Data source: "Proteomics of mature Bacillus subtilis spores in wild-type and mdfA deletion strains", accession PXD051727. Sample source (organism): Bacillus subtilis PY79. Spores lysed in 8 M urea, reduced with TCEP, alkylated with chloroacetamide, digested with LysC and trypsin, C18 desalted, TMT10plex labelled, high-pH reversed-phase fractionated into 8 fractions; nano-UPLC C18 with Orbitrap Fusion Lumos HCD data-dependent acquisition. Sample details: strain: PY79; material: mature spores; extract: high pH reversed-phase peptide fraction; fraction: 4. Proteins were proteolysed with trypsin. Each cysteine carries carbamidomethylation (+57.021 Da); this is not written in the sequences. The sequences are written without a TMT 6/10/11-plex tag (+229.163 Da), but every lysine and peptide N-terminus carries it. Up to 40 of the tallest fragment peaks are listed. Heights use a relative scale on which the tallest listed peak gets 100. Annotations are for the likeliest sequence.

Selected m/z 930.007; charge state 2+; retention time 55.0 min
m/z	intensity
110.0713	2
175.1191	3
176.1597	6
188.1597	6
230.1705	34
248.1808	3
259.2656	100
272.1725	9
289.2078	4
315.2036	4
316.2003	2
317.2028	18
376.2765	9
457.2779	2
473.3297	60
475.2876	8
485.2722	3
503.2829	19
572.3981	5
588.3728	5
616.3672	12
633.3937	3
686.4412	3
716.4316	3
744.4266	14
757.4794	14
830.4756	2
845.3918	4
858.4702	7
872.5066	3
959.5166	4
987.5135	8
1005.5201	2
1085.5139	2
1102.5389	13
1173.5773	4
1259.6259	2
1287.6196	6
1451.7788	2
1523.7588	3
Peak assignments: 376.2765 = y1 | 473.3297 = y2 | 572.3981 = y3 | 686.4412 = y4 | 757.4794 = y5 | 872.5066 = y6 | 317.2028 = b1 | 503.2829 = b2 | 616.3672 = b3 | 744.4266 = b4 | 858.4702 = b5 | 987.5135 = b6 | 1102.5389 = b7 | 1173.5773 = b8 | 1287.6196 = b9 | 485.2722 = b2-H2O | 1085.5139 = b7-NH3 | 289.2078 = a1 | 475.2876 = a2 | 588.3728 = a3 | 716.4316 = a4 | 830.4756 = a5 | 959.5166 = a6 | 1259.6259 = a9 | 230.1705 = intact tag
Candidate: SWLQNEN[Deamidated]ANVPK, firm
PTMs: deamidation on N7 | Formula: C77[13C]8H133N19[15N]2O25 | Bonds covered: 11 of 11 | Protein: Phosphoserine aminotransferase (serC, P80862) | Position in protein: 209-220 | Measured neutral mass: 1857.999 Da | Residues the ladder does not order: none